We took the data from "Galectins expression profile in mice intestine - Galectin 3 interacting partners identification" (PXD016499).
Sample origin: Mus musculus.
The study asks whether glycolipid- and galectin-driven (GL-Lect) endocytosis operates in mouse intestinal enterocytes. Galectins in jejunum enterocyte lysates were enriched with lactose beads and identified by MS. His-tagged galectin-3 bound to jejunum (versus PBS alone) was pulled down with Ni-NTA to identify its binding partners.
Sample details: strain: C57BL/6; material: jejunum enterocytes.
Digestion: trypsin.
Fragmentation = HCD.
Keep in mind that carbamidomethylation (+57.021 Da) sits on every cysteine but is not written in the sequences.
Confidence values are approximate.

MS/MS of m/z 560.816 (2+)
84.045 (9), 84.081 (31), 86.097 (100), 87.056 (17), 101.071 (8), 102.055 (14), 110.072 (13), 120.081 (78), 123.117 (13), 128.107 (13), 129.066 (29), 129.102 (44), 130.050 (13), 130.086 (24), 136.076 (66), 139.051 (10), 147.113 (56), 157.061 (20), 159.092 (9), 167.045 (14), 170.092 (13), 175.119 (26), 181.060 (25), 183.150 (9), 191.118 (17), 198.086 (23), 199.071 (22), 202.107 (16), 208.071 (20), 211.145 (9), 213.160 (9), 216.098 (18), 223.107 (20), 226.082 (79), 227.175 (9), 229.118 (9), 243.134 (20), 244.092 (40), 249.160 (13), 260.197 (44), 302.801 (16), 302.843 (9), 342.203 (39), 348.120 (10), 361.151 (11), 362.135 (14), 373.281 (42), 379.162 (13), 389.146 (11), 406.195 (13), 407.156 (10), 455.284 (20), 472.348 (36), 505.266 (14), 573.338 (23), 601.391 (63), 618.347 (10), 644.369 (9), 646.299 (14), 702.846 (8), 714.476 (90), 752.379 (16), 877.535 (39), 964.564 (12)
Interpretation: (ac)-NSYLEVLLK (prob. 0.90)
Molecular formula: C52H85N11O16
Matched intensity: 67%
Organism: Mus musculus
Residues the ladder does not order: none
Matched peaks: y1 = 147.113, y2 = 260.197, y3 = 373.281, y4 = 472.348, y5 = 601.391, y6 = 714.476, y7 = 877.535, y8 = 964.564, b1 = 157.061, b2 = 244.092, b3 = 407.156, y1-H2O = 129.102, y1-NH3 = 130.086, b2-H2O = 226.082, b3-H2O = 389.146, a1 = 129.066, a2 = 216.098, a3 = 379.162, VL internal = 213.160, LL internal = 227.175, EV internal = 229.118, LE internal = 243.134, LEV internal = 342.203, YLE internal = 406.195, LEVL internal = 455.284, YLEV internal = 505.266, imm E-H2O = 84.045, imm K-NH3 = 84.081, imm L/I = 86.097, imm N = 87.056, imm E = 102.055, imm Y = 136.076